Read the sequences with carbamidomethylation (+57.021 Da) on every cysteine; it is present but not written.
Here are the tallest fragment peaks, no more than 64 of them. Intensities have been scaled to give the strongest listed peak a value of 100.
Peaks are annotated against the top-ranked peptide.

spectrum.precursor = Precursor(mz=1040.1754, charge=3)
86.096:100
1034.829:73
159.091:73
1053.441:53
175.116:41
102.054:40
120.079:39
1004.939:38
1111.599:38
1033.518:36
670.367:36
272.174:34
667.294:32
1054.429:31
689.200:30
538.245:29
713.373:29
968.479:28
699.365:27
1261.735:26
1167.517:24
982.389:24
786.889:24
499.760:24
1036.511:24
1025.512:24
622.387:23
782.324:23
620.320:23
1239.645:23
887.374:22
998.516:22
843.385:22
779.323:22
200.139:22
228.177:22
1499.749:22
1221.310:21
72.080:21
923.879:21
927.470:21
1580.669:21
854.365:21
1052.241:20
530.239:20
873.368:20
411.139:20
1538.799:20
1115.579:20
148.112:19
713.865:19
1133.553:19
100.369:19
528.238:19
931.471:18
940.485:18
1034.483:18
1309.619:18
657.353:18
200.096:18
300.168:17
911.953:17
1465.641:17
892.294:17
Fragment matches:
mz,ion
538.245,y4
667.294,y5 +E
782.324,y6 +D
982.389,y8 +EA
1053.441,y9 +A
1465.641,y13
1580.669,y14 +D
670.367,b6
927.470,b8 +EQ
998.516,b9 +A
499.760,b9++
1111.599,b10 +I
1239.645,b11 +Q
620.320,b11++
713.373,b12++ +W
1538.799,b13 +L
1033.518,b18++
1133.553,b20++ +AE
968.479,b17-NH3++
1034.483,precursor-NH3+++
272.174,int(WL-CO)
300.168,int(WL)
86.096,imm. L/I
102.054,imm. E
120.079,imm. F
159.091,imm. W
Ranking:
- KIEDAIEQAIQWLDGNQLAEADEFEDK | 0.90
PTMs: none | Calculated mass: 3117.4779 Da | Share of listed intensity explained: 48% | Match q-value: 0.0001 | Protein match: Heat shock cognate 70 kDa protein (L484_025201, W9RUB0) | Protein positions: 575-601 | Precursor neutral mass: 3117.504 Da | Stretches of unproven order: K1-I6, E7-Q8, G15-L18, F24-K27

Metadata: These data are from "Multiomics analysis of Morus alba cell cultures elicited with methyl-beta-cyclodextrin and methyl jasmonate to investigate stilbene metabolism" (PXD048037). Biological source: Morus alba. Sample conditions: material: suspension culture cells; extract: total protein, phenol extraction, tryptic digest. The protease here was trypsin. Run on 6550 iFunnel Q-TOF LC/MS, fragmented with CID.